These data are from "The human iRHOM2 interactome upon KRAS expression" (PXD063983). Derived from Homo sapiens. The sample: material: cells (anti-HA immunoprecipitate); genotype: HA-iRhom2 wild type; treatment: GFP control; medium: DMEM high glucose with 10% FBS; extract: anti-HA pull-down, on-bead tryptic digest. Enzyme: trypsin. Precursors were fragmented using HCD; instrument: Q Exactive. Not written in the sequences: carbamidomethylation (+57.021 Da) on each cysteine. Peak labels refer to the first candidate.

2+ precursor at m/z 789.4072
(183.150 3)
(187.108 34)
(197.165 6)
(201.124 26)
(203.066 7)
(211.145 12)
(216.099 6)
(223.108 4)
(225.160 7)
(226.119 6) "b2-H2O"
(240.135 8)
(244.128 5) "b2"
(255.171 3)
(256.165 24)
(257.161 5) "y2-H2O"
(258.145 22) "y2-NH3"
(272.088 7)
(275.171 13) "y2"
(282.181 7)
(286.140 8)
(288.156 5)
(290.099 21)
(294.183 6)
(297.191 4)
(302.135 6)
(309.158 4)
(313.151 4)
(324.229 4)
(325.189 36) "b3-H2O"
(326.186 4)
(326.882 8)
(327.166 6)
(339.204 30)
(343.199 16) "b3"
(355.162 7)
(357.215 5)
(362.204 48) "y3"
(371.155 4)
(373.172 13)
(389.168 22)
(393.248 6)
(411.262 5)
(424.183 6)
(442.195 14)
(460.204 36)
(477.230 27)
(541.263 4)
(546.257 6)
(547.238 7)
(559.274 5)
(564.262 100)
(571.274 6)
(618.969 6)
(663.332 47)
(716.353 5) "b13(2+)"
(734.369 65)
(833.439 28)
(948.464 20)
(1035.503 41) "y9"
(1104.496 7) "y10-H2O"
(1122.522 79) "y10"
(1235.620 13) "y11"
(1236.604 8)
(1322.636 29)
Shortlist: {"DKVLSTSENEISQK": "98%"}
Mods: none; Formula: C65H112N18O27; Calculated monoisotopic mass: 1576.7944 Da; Backbone bonds with an ion: 7 of 13; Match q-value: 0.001; Protein match: Ubiquitin carboxyl-terminal hydrolase 44 (USP44, Q9H0E7); Residues: 243-256; Organism: Homo sapiens; Precursor neutral mass: 1576.800 Da